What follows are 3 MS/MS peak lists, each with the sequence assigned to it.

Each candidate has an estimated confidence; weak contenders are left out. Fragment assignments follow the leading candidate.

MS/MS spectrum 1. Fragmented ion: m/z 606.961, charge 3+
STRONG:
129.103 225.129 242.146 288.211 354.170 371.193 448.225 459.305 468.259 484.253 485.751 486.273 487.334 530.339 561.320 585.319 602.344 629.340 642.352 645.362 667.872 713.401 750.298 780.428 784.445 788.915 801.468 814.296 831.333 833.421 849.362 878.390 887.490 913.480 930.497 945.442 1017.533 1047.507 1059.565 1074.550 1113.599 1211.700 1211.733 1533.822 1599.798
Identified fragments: 129.103 -> y1-H2O; 485.751 -> y11(2+); 486.273 -> y6; 642.352 -> y8; 713.401 -> y9; 750.298 -> b6; 784.445 -> y10; 831.333 -> b7-H2O; 849.362 -> b7
Putative peptide: NNC(cam)PYTVWAAGVPAGGGK (prob. 90%)

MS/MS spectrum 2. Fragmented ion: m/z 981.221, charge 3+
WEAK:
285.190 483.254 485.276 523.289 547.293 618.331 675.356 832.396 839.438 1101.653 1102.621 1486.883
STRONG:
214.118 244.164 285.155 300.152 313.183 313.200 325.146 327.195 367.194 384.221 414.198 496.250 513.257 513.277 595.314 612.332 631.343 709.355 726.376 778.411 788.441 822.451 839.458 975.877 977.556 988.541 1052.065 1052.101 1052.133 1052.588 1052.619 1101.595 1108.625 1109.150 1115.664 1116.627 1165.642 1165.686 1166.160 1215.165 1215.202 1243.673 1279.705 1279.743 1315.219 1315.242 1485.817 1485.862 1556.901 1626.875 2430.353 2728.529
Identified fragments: 214.118 -> b2; 244.164 -> y2; 285.155 -> int. NVA; 285.190 -> a3; 300.152 -> int. VAE; 313.183 -> b3; 367.194 -> b4-NH3; 384.221 -> b4; 414.198 -> int. NVAE; 496.250 -> b5-NH3; 513.257 -> b5; 547.293 -> int. PVVGGH; 595.314 -> b6-NH3; 612.332 -> b6; 631.343 -> y6; 709.355 -> b7-NH3; 726.376 -> b7; 778.411 -> y7; 822.451 -> b8-NH3; 839.458 -> b8; 977.556 -> b20(2+); 988.541 -> y9; 1052.101 -> y21(2+); 1108.625 -> y22(2+); 1116.627 -> b11-H2O; 1165.686 -> y23(2+); 1215.202 -> y24(2+); 1279.705 -> y25(2+); 1315.242 -> y26(2+); 1485.862 -> y14; 1556.901 -> y15; 1626.875 -> b17; 2728.529 -> y27
Putative peptide: VNVAEVNLPVVGGHAGITILPLFSQATPK (prob. 99%)

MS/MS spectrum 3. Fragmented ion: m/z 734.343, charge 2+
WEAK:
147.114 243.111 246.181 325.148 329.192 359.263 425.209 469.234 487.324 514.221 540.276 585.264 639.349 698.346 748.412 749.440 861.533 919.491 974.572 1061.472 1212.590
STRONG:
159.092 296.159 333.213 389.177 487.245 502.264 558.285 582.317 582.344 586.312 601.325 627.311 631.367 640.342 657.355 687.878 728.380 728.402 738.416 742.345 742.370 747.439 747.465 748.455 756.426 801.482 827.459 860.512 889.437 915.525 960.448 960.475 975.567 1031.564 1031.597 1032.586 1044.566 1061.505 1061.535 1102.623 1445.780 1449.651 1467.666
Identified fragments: 159.092 -> immonium W; 329.192 -> y3; 582.344 -> y6; 742.370 -> y7; 889.437 -> y8; 960.475 -> y9; 1061.505 -> y10
Putative peptide: YGWTAFC(cam)GPVGPR (prob. 90%)

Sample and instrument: Proteins were subjected to digestion with trypsin. Spectra were acquired on TripleTOF 5600.